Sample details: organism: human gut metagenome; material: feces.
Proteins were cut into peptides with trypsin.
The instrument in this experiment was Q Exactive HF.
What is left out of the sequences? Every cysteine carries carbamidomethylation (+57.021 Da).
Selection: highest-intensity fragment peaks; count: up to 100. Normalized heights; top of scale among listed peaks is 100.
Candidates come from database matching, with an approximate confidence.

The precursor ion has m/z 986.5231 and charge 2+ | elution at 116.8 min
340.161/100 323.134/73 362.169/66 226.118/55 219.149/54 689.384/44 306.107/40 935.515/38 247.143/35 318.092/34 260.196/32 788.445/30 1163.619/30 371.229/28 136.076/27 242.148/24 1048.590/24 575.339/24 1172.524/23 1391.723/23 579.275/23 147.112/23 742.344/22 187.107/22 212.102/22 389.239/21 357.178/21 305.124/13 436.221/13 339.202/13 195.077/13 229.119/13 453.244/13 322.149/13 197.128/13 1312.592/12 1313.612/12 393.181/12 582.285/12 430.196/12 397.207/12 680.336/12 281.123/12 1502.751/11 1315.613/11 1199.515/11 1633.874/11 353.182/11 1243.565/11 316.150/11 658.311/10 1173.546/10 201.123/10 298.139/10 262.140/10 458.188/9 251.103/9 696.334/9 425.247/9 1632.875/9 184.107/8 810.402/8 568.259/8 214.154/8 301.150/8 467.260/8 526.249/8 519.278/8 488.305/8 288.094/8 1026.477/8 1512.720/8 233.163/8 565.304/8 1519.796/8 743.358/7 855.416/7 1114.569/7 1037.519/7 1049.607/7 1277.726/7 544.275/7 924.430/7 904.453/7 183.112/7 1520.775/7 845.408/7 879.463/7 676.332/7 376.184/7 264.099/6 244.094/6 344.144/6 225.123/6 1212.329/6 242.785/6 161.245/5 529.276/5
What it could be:
#1 NPQLQDLDIFVNSVEIK - 0.99
Modifications: none
Chemical formula: C88H142N22O29
Calculated monoisotopic mass: 1971.0313 Da
Precursor error: +0.2 ppm
Explained intensity: 47%
What each peak is: {"y_1": 147.11, "a_2": 184.11, "b_2-NH3": 195.08, "b_2": 212.10, "y_2": 260.20, "internal SVE-H2O": 298.14, "internal VNS": 301.15, "internal SVE": 316.15, "b_3-H2O": 322.15, "b_3-NH3": 323.13, "internal PQL": 339.20, "b_3": 340.16, "internal DLD": 344.14, "internal LQD": 357.18, "y_3-H2O": 371.23, "internal DIF": 376.18, "y_3": 389.24, "a_4": 425.25, "b_4-NH3": 436.22, "b_4": 453.24, "internal PQLQ": 467.26, "y_4": 488.31, "y_5": 575.34, "internal PQLQD": 582.29, "y_6": 689.38, "b_6": 696.33, "y_7": 788.45, "b_8": 924.43, "y_8": 935.52, "b_9": 1037.52, "y_9": 1048.59, "y_10": 1163.62, "y_12": 1391.72, "y_13-NH3": 1502.75, "y_13": 1519.80, "y_14": 1632.88, "y_14 M+1": 1633.87}